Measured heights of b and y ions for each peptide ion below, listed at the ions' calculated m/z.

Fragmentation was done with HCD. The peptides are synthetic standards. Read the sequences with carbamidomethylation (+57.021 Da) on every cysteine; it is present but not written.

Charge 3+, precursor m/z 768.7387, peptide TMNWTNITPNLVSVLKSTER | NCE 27
> mz=886.499, int=100, annotation=y16++
> mz=722.412, int=77, annotation=y13++
> mz=835.975, int=53, annotation=y15++
> mz=671.888, int=48, annotation=y12++
> mz=979.539, int=27, annotation=y17++
> mz=1036.560, int=27, annotation=y18++
> mz=347.138, int=26, annotation=b3
> mz=778.954, int=24, annotation=y14++
> mz=1342.769, int=20, annotation=y12
> mz=233.095, int=18, annotation=b2
> mz=919.521, int=12, annotation=y8
> mz=533.218, int=11, annotation=b4
> mz=492.241, int=6, annotation=y4
> mz=733.420, int=6, annotation=y6
> mz=861.392, int=5, annotation=b7
> mz=1018.589, int=5, annotation=y9
> mz=1443.817, int=5, annotation=y13
> mz=620.336, int=4, annotation=y5
> mz=175.119, int=3, annotation=y1
> mz=460.264, int=3, annotation=y8++
> mz=509.798, int=2, annotation=y9++
> mz=634.265, int=2, annotation=b5
> mz=832.489, int=2, annotation=y7
> mz=1131.673, int=2, annotation=y10
> mz=623.362, int=1, annotation=y11++
> mz=962.440, int=1, annotation=b8

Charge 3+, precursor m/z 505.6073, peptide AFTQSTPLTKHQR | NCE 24
> mz=648.855, int=100, annotation=y11++
> mz=534.301, int=33, annotation=y9++
> mz=598.331, int=22, annotation=y10++
> mz=219.113, int=21, annotation=b2
> mz=440.262, int=6, annotation=y7++
> mz=490.785, int=6, annotation=y8++
> mz=320.160, int=5, annotation=b3
> mz=175.119, int=4, annotation=y1
> mz=440.236, int=4, annotation=y3
> mz=879.516, int=4, annotation=y7
> mz=303.178, int=3, annotation=y2
> mz=669.379, int=2, annotation=y5
> mz=722.389, int=2, annotation=y12++
> mz=782.463, int=2, annotation=y6

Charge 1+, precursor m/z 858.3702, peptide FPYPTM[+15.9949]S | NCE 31
> mz=451.186, int=100, annotation=y4
> mz=253.085, int=34, annotation=y2
> mz=245.128, int=29, annotation=b2
> mz=354.133, int=18, annotation=y3
> mz=614.249, int=15, annotation=y5
> mz=408.192, int=11, annotation=b3
> mz=711.302, int=10, annotation=y6
> mz=505.245, int=9, annotation=b4
> mz=606.292, int=8, annotation=b5

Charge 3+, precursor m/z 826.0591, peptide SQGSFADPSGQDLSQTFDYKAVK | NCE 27
> mz=892.447, int=100, annotation=y16++
> mz=1131.040, int=76, annotation=y21++
> mz=216.098, int=46, annotation=b2
> mz=985.479, int=37, annotation=y18++
> mz=949.960, int=29, annotation=y17++
> mz=1059.013, int=28, annotation=y19++
> mz=1102.529, int=13, annotation=y20++
> mz=273.119, int=10, annotation=b3
> mz=360.151, int=8, annotation=b4
> mz=1186.610, int=8, annotation=y10
> mz=693.284, int=7, annotation=b7
> mz=870.472, int=7, annotation=y7
> mz=971.520, int=7, annotation=y8
> mz=317.218, int=6, annotation=y3
> mz=800.404, int=6, annotation=y14++
> mz=608.377, int=5, annotation=y5
> mz=843.920, int=5, annotation=y15++
> mz=1414.721, int=5, annotation=y12
> mz=147.113, int=4, annotation=y1
> mz=723.404, int=4, annotation=y6
> mz=1099.578, int=4, annotation=y9
> mz=445.313, int=3, annotation=y4

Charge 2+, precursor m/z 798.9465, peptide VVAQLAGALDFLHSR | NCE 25
> mz=1015.532, int=100, annotation=y9
> mz=1086.569, int=87, annotation=y10
> mz=699.878, int=72, annotation=y13++
> mz=1199.653, int=37, annotation=y11
> mz=887.473, int=29, annotation=y7
> mz=511.324, int=22, annotation=b5
> mz=774.389, int=21, annotation=y6
> mz=398.240, int=20, annotation=b4
> mz=582.361, int=19, annotation=b6
> mz=958.510, int=19, annotation=y8
> mz=659.362, int=18, annotation=y5
> mz=199.144, int=17, annotation=b2
> mz=399.210, int=15, annotation=y3
> mz=664.359, int=15, annotation=y12++
> mz=710.420, int=13, annotation=b8
> mz=1398.749, int=12, annotation=y13
> mz=262.151, int=11, annotation=y2
> mz=512.294, int=10, annotation=y4
> mz=749.412, int=9, annotation=y14++
> mz=1335.742, int=8, annotation=b13
> mz=270.181, int=7, annotation=b3
> mz=639.382, int=6, annotation=b7
> mz=1327.712, int=6, annotation=y12
> mz=600.330, int=5, annotation=y11++
> mz=938.531, int=5, annotation=b10
> mz=823.504, int=4, annotation=b9
> mz=1198.683, int=3, annotation=b12
> mz=1422.774, int=3, annotation=b14

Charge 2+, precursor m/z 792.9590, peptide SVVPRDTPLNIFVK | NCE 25
> mz=596.838, int=100, annotation=b11++
> mz=540.296, int=83, annotation=b10++
> mz=246.181, int=61, annotation=y2
> mz=393.250, int=57, annotation=y3
> mz=670.372, int=52, annotation=b12++
> mz=1192.668, int=51, annotation=b11
> mz=147.113, int=48, annotation=y1
> mz=1079.584, int=45, annotation=b10
> mz=1339.737, int=41, annotation=b12
> mz=650.375, int=31, annotation=y11++
> mz=1438.805, int=27, annotation=b13
> mz=719.906, int=20, annotation=b13++
> mz=187.108, int=19, annotation=b2
> mz=286.176, int=16, annotation=b3
> mz=965.541, int=15, annotation=b9
> mz=654.357, int=13, annotation=b6
> mz=755.405, int=13, annotation=b7
> mz=506.334, int=12, annotation=y4
> mz=931.561, int=11, annotation=y8
> mz=1299.742, int=11, annotation=y11
> mz=620.377, int=9, annotation=y5
> mz=699.909, int=9, annotation=y12++
> mz=830.513, int=8, annotation=y7
> mz=483.274, int=3, annotation=b9++
> mz=539.330, int=3, annotation=b5
> mz=1046.588, int=3, annotation=y9